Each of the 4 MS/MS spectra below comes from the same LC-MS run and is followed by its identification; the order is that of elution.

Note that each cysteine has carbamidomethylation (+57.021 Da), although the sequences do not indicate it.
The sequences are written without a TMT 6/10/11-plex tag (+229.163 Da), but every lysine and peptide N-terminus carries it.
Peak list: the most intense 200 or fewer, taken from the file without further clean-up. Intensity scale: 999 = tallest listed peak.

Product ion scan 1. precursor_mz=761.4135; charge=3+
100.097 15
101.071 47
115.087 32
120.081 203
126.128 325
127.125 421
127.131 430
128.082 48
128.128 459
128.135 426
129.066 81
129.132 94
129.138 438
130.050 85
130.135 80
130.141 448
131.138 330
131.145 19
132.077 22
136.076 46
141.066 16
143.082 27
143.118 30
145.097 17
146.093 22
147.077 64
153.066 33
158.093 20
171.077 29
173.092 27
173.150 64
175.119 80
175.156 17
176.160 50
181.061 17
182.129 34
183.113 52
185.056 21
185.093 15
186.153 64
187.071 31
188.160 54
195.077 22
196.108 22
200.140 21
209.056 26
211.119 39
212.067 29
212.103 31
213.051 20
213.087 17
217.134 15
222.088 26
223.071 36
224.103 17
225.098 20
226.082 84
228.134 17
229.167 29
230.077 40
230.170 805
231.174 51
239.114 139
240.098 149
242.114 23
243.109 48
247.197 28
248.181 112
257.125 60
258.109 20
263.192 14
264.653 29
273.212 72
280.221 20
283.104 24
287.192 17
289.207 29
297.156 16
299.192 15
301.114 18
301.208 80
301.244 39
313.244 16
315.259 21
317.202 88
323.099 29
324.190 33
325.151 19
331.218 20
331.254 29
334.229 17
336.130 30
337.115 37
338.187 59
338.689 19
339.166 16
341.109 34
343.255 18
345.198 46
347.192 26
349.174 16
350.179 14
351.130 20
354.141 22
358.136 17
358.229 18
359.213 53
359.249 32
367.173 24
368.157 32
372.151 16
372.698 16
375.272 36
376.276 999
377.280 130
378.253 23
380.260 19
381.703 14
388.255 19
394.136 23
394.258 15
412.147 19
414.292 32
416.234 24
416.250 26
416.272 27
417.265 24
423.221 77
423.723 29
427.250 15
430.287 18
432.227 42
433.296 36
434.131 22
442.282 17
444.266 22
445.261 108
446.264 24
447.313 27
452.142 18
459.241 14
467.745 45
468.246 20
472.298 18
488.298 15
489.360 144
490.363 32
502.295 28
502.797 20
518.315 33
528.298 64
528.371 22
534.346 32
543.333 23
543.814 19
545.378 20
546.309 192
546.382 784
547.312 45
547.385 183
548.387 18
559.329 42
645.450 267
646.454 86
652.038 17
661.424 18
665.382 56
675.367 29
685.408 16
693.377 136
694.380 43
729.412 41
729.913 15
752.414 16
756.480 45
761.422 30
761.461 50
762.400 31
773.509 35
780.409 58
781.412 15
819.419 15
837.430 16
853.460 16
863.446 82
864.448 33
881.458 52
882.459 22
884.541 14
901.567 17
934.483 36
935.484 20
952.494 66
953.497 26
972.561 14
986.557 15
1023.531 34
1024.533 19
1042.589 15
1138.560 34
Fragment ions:
* 376.276 = y1
* 230.170 = tag ion
* 546.382 = y3
* 128.128 = tag reporter
* 130.141 = tag reporter
* 129.138 = tag reporter
* 127.131 = tag reporter
* 128.135 = tag reporter
* 127.125 = tag reporter
* 131.138 = tag reporter
* 126.128 = tag reporter
* 645.450 = y4
* 120.081 = imm. F
* 546.309 = b3
* 547.385 = y3 M+1
* 489.360 = y2
* 693.377 = b4
* 377.280 = y1 M+1
* 445.261 = b2
* 129.132 = tag reporter
* 317.202 = b1
* 646.454 = y4 M+1
* 863.446 = b6-H2O
* 130.135 = tag reporter
* 952.494 = b7
* 528.298 = b3-H2O
* 257.125 = QQ internal
* 780.409 = b5
* 665.382 = a4
* 881.458 = b6
* 231.174 = tag ion M+1
* 243.109 = NQ internal
* 101.071 = imm. Q
* 547.312 = b3 M+1
* 756.480 = y5-NH3
* 694.380 = b4 M+1
* 230.077 = DN internal
* 934.483 = b7-H2O
* 773.509 = y5
* 1138.560 = b9
* 1023.531 = b8
* 864.448 = b6-H2O M+1
* 518.315 = a3
* 359.249 = y1-NH3
* 115.087 = AA-CO internal
* 490.363 = y2 M+1
* 187.071 = AD internal
* 289.207 = a1
* 675.367 = b4-H2O
* 173.092 = TA internal
* 143.082 = AA internal
* 953.497 = b7 M+1
* 417.265 = a2
* 446.264 = b2 M+1
* 528.371 = y3-H2O
* 882.459 = b6 M+1
* 200.140 = QV-CO internal
* 935.484 = b7-H2O M+1
* 258.109 = AAD internal
* 1024.533 = b8 M+1
* 131.145 = tag reporter
* 301.114 = ADN internal
* 548.387 = y3 M+2
* 901.567 = y6
* 358.136 = DNQ internal
* 228.134 = QV internal
* 145.097 = TA-CO internal
* 853.460 = a6
* 752.414 = a5
* 372.151 = AADN internal
* 781.412 = b5 M+1
* 427.250 = b2-H2O
* 884.541 = y6-NH3
Suggested sequence: SQTFSTAADNQQQVGIK picked at isotope +1, 0.99

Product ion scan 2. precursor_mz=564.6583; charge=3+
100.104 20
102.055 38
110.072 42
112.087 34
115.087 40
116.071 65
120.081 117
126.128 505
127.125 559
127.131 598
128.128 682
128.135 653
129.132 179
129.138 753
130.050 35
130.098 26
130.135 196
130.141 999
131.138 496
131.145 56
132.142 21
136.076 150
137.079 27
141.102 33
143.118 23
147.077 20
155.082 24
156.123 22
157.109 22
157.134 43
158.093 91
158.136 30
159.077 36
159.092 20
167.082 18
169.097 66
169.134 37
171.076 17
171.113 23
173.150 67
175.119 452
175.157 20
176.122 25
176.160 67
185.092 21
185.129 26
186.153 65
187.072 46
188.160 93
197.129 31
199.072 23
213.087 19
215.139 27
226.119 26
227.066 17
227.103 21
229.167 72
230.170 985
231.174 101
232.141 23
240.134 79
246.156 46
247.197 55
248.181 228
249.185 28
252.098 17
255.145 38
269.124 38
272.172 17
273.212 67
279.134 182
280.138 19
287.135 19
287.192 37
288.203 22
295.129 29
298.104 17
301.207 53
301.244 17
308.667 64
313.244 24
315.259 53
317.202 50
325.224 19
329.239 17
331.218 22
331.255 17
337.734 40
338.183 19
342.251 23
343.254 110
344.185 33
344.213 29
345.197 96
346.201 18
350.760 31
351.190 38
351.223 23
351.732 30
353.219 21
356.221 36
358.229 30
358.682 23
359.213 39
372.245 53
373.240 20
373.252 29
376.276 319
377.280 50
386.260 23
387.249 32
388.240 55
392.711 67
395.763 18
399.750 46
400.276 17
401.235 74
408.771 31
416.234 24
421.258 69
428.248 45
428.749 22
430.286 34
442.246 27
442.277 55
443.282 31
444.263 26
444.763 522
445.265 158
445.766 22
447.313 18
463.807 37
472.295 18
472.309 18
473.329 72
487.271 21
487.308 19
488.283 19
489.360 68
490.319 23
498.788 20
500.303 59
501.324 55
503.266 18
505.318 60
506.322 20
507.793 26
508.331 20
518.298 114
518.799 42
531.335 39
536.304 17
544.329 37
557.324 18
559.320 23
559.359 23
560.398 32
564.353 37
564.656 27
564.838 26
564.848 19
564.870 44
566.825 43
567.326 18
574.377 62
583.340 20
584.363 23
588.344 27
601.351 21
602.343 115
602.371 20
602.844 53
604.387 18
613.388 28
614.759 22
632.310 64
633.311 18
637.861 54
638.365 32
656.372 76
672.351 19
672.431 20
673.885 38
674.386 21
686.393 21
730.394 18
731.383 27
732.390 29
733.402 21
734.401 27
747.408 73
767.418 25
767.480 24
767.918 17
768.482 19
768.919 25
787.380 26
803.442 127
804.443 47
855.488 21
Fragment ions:
* 130.141 = tag reporter
* 230.170 = tag ion
* 129.138 = tag reporter
* 128.128 = tag reporter
* 128.135 = tag reporter
* 127.131 = tag reporter
* 127.125 = tag reporter
* 444.763 = b4(2+)
* 126.128 = tag reporter
* 131.138 = tag reporter
* 175.119 = y1
* 130.135 = tag reporter
* 129.132 = tag reporter
* 445.265 = b4(2+) M+1
* 803.442 = y7
* 120.081 = imm. F
* 602.343 = b7(2+)
* 518.298 = b5(2+)
* 231.174 = tag ion M+1
* 345.197 = b1
* 158.093 = y1-NH3
* 240.134 = PAA internal
* 656.372 = y6
* 131.145 = tag reporter
* 637.861 = b8(2+)
* 602.844 = b7(2+) M+1
* 317.202 = a1
* 804.443 = y7 M+1
* 566.825 = b6(2+)
* 518.799 = b5(2+) M+1
* 102.055 = imm. E
* 673.885 = y10(2+)
* 544.329 = KAD internal
* 112.087 = imm. R-NH3
* 387.249 = b3(2+)
* 638.365 = b8(2+) M+1
* 351.732 = b2(2+)
* 176.122 = y1 M+1
* 559.320 = y5
* 157.109 = y1-H2O
* 445.766 = b4(2+) M+2
* 353.219 = PAAL internal
* 132.142 = tag reporter M+1
* 674.386 = y10(2+) M+1
* 488.283 = y4
* 287.135 = y2-NH3
* 346.201 = b1 M+1
* 567.326 = b6(2+) M+1
Suggested sequence: DKADFPAALER picked at isotope +1, 0.99

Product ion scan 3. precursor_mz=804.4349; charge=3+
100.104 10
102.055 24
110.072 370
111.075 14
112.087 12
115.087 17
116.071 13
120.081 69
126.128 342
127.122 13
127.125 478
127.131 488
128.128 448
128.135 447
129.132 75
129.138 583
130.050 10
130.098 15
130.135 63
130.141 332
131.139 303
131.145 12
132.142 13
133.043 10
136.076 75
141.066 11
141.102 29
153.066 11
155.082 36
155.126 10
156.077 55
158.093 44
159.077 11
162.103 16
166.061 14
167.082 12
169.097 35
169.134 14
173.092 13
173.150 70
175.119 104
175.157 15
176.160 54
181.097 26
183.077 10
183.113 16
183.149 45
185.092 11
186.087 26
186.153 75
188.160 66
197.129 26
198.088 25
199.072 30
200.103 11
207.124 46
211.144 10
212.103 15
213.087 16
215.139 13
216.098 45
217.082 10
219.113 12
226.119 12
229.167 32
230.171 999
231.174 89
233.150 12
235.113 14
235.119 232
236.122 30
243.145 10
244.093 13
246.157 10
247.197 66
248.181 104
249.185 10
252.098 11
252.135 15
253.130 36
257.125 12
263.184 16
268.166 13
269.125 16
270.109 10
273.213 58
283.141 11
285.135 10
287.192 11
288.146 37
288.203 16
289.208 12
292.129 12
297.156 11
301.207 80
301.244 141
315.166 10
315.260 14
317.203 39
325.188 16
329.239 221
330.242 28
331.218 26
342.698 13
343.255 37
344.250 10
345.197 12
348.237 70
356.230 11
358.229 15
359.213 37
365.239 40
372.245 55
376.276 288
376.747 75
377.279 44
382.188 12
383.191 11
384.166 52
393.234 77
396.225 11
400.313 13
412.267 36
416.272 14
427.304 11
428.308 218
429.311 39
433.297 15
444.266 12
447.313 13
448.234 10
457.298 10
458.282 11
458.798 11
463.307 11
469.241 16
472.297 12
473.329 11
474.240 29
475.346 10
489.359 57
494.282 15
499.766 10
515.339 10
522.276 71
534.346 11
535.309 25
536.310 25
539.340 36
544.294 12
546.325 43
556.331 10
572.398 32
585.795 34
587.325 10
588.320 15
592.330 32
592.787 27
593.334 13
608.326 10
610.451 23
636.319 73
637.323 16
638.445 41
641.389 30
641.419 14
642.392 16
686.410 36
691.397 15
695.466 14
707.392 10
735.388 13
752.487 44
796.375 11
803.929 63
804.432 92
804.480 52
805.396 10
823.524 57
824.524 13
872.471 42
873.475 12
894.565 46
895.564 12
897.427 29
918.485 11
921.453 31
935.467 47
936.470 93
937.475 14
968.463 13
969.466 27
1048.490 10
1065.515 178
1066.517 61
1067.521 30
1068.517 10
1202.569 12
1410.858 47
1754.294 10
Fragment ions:
* 230.171 = tag ion
* 129.138 = tag reporter
* 127.131 = tag reporter
* 127.125 = tag reporter
* 128.128 = tag reporter
* 128.135 = tag reporter
* 110.072 = imm. H
* 126.128 = tag reporter
* 130.141 = tag reporter
* 131.139 = tag reporter
* 329.239 = b1
* 428.308 = b2
* 1065.515 = y9
* 301.244 = a1
* 175.119 = y1
* 231.174 = tag ion M+1
* 136.076 = imm. Y
* 129.132 = tag reporter
* 130.135 = tag reporter
* 1066.517 = y9 M+1
* 823.524 = b7
* 894.565 = b8
* 752.487 = b6
* 158.093 = y1-NH3
* 638.445 = b4
* 429.311 = b2 M+1
* 1067.521 = y9 M+2
* 897.427 = y7
* 330.242 = b1 M+1
* 592.787 = y10-H2O(2+)
* 969.466 = y8 M+1
* 186.087 = GGA internal
* 610.451 = a4
* 325.188 = PIGG internal
* 695.466 = b5
* 111.075 = imm. H M+1
* 132.142 = tag reporter M+1
* 127.122 = tag reporter
* 400.313 = a2
* 824.524 = b7 M+1
* 268.166 = PIG internal
* 968.463 = y8
* 112.087 = imm. R-NH3
* 131.145 = tag reporter
* 895.564 = b8 M+1
* 1202.569 = y10
* 257.125 = AAN internal
* 297.156 = NTV-H2O internal
* 396.225 = PIGGA internal
* 796.375 = y6
* 200.103 = GAA internal
* 1048.490 = y9-NH3
* 133.043 = imm. C(cam)
* 315.166 = NTV internal
* 448.234 = y3
* 1068.517 = y9 M+3
Suggested sequence: VVPIGGAANTVHPATGYQLCR picked at isotope +1, 0.98

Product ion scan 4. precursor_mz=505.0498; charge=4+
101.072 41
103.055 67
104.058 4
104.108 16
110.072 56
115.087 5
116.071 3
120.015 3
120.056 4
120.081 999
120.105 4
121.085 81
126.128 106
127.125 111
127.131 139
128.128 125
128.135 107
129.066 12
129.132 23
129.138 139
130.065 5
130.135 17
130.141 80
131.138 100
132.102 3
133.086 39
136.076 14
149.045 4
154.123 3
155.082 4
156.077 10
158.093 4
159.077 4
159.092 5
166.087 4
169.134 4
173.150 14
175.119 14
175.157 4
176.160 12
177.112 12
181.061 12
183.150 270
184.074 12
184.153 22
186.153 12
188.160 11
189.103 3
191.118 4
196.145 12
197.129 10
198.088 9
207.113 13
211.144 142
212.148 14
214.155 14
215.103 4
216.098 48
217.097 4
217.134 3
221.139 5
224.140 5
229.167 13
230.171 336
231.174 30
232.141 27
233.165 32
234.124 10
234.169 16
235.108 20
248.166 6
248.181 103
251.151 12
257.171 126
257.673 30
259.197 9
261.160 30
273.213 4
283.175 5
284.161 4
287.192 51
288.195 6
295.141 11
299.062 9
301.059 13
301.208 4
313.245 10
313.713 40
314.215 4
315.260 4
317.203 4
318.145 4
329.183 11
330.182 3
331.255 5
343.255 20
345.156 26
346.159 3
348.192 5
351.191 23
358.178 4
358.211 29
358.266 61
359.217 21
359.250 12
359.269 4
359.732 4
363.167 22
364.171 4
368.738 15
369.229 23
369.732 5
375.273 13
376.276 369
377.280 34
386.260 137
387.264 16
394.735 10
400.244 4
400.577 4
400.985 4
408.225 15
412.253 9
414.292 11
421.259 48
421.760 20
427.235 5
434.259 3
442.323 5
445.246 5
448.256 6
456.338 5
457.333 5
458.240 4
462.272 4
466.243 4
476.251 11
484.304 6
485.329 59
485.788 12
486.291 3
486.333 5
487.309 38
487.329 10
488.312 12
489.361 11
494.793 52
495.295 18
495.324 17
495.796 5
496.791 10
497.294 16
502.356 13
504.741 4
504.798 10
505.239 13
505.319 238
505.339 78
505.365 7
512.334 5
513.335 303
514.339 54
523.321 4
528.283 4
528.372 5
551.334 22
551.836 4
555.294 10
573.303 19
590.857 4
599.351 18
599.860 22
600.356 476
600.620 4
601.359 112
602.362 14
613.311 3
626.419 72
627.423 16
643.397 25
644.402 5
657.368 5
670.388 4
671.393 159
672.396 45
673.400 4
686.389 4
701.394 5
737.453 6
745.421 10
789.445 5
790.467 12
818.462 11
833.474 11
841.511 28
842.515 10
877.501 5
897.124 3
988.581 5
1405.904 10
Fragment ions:
* 120.081 = imm. F
* 600.356 = b4
* 376.276 = y1
* 230.171 = tag ion
* 513.335 = y2
* 183.150 = PL-CO internal
* 671.393 = b5
* 211.144 = PL internal
* 127.131 = tag reporter
* 129.138 = tag reporter
* 386.260 = b2
* 257.171 = y2(2+)
* 128.128 = tag reporter
* 601.359 = b4 M+1
* 127.125 = tag reporter
* 128.135 = tag reporter
* 126.128 = tag reporter
* 131.138 = tag reporter
* 121.085 = imm. F M+1
* 130.141 = tag reporter
* 626.419 = y3
* 358.266 = a2
* 485.329 = b3
* 110.072 = imm. H
* 514.339 = y2 M+1
* 494.793 = y6(2+)
* 287.192 = b1
* 216.098 = SQ internal
* 421.259 = y5(2+)
* 672.396 = b5 M+1
* 101.072 = imm. Q
* 313.713 = y3(2+)
* 377.280 = y1 M+1
* 233.165 = LF-CO internal
* 231.174 = tag ion M+1
* 261.160 = LF internal
* 257.673 = y2(2+) M+1
* 358.211 = FPL internal
* 841.511 = y5
* 345.156 = FSQ-H2O internal
* 643.397 = a5
* 369.229 = y4-NH3(2+)
* 129.132 = tag reporter
* 363.167 = FSQ internal
* 599.860 = y8(2+)
* 184.153 = PL-CO internal M+1
* 551.334 = y7(2+)
* 421.760 = y5(2+) M+1
* 235.108 = FS internal
* 573.303 = PLFSQ internal
* 495.295 = y6(2+) M+1
* 495.324 = y2-H2O
* 130.135 = tag reporter
* 627.423 = y3 M+1
* 387.264 = b2 M+1
* 602.362 = b4 M+2
* 212.148 = PL internal M+1
* 207.113 = FS-CO internal
* 485.788 = y6-H2O(2+)
* 359.250 = y1-NH3
* 251.151 = IH internal
* 790.467 = a6
* 818.462 = b6
* 476.251 = LFSQ internal
* 329.183 = SQI internal
* 842.515 = y5 M+1
* 504.798 = precursor(4+)
* 259.197 = a1
* 412.253 = y5-H2O(2+)
* 198.088 = SQ-H2O internal
* 737.453 = y4-NH3
* 288.195 = b1 M+1
* 445.246 = PLFS internal
* 457.333 = a3
* 495.796 = y6(2+) M+2
* 644.402 = a5 M+1
* 348.192 = LFS internal
* 486.333 = b3 M+1
* 369.732 = y4-NH3(2+) M+1
* 988.581 = y6
* 215.103 = VD internal
* 551.836 = y7(2+) M+1
* 364.171 = FSQ internal M+1
* 359.269 = a2 M+1
* 466.243 = SQIH internal
* 686.389 = PLFSQI internal
* 590.857 = y8-H2O(2+)
* 314.215 = y3(2+) M+1
* 400.244 = y8(3+)
* 217.097 = FS-H2O internal
* 400.577 = y8(3+) M+1
* 673.400 = b5 M+2
* 486.291 = y6-H2O(2+) M+1
* 346.159 = FSQ-H2O internal M+1
* 330.182 = LFS-H2O internal
Suggested sequence: GVVDAFPLFSQIHK picked at isotope +1, 0.99

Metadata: Source organism: Emiliania huxleyi. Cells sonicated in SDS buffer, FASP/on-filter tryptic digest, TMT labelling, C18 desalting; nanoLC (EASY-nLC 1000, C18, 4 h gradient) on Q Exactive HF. The protease here was trypsin. The instrument in this experiment was Q Exactive HF; ions were fragmented by HCD.